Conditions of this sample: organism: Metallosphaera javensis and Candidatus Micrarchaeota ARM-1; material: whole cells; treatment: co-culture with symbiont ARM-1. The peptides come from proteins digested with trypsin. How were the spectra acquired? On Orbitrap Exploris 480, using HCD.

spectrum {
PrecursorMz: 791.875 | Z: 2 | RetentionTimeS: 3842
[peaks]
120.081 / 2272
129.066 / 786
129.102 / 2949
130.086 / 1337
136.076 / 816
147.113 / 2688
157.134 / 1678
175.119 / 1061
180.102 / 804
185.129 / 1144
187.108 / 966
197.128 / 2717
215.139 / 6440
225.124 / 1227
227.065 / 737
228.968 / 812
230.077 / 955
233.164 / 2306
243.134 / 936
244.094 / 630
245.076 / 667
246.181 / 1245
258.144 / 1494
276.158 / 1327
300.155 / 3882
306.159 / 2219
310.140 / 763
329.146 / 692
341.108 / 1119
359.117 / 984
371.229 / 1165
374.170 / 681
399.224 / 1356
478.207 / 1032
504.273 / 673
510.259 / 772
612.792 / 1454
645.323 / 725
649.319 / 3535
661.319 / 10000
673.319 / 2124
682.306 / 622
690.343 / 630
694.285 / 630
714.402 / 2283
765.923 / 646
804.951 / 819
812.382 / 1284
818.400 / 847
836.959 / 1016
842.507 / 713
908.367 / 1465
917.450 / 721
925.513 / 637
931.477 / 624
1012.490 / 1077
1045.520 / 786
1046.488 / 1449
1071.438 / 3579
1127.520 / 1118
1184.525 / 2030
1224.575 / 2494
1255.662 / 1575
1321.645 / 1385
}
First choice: ALDVIYDVTN(+0.98)GDMR, probability 95%
PTMs: deamidation on N10
Matched peaks:
136.08	immonium Y
157.13	a2
175.12	y1
185.13	b2
300.16	b3
306.16	y2
371.23	a4
399.22	b4
478.21	y4
694.29	y6
908.37	y8
1071.44	y9
1184.53	y10